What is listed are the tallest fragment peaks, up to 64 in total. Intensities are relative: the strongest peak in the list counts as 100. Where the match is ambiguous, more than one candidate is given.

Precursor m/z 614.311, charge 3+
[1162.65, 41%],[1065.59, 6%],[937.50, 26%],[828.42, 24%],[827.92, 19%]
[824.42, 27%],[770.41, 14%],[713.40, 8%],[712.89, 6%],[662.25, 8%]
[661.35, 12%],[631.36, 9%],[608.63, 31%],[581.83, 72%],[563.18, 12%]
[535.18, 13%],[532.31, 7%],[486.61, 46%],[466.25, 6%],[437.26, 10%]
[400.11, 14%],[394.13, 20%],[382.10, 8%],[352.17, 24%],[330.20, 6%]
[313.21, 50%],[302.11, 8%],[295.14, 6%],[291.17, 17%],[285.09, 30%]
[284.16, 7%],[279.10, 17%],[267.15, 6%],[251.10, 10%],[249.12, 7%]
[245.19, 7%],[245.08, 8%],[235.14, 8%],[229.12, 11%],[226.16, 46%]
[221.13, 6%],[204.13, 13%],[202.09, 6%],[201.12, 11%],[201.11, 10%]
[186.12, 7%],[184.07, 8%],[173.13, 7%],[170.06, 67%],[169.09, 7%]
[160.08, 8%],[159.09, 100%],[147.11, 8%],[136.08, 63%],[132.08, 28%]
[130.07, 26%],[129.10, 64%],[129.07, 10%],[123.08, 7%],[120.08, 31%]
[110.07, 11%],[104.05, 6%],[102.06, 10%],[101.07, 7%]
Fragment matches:
147.11 y1
204.13 y2
291.17 y3
532.31 y5
661.35 y6
824.42 y7
937.50 y8
1065.59 y9
1162.65 y10
581.83 y10++
631.36 y11++
712.89 y12++
770.41 y13++
827.92 y14++
302.11 b2
129.10 y1-H2O
186.12 y2-H2O
608.63 parent-NH3+++
394.13 int. DDY
101.07 Q immonium
102.06 E immonium
136.08 Y immonium
159.09 W immonium
713.40 y12++ M+1
828.42 y14++ M+1
Call: WDDYVPKLYEQLSGK, probability 0.99
Modifications: none; Chemical formula: C86H125N19O26; Bond coverage: 13 of 14; Protein: Phosphatidylethanolamine-binding protein 1 (Pebp1, P70296); Residues: 173-187; Precursor neutral mass: 1839.911 Da

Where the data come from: Taxon: Mus musculus. The sample: material: brain; strain: C57BL/KS; genotype: Lepr db/+; health: lean control; time: age 15 weeks. There was no protease digestion in this experiment. The fragmentation method was HCD.